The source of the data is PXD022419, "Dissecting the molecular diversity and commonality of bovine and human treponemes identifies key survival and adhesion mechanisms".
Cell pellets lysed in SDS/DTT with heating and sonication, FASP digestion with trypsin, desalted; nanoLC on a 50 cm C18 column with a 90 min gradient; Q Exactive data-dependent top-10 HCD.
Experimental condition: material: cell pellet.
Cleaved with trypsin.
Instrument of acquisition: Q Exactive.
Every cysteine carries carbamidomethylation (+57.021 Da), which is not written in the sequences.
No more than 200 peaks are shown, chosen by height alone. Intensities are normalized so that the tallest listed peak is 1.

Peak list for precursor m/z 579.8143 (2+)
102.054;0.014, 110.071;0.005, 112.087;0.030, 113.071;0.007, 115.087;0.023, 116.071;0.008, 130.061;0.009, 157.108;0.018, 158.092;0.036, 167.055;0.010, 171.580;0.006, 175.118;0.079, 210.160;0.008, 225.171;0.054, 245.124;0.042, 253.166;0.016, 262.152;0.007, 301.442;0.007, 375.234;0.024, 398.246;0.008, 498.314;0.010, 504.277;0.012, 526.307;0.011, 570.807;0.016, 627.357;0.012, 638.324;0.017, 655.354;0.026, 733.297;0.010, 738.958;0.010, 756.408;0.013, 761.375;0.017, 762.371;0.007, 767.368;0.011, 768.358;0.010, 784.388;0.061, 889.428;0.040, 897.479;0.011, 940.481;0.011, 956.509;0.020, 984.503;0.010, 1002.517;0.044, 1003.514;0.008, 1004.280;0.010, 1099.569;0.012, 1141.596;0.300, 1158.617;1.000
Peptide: RLQQEELSR
Reliability: 0.99
Modifications: none | Formula: C47H83N17O17 | Monoisotopic mass: 1157.6153 Da | Precursor error: -1.1 ppm | Share of listed intensity explained: 76% | Bond coverage: 8 of 8 | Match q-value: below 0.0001 | Observed mass: 1157.614 Da
Labelled peaks: 175.118 [y1], 262.152 [y2], 375.234 [y3], 504.277 [y4], 761.375 [y6], 889.428 [y7], 1002.517 [y8], 398.246 [b3], 526.307 [b4], 655.354 [b5], 784.388 [b6], 897.479 [b7], 984.503 [b8], 157.108 [y1-H2O], 158.092 [y1-NH3], 245.124 [y2-NH3], 253.166 [b2-NH3], 638.324 [b5-NH3], 767.368 [b6-NH3], 498.314 [a4], 627.357 [a5], 956.509 [a8], 570.807 [prec-H2O(2+)], 1158.617 [prec], 102.054 [Imm-E], 112.087 [Imm-R-NH3], 762.371 [y6 M+1], 1003.514 [y8 M+1]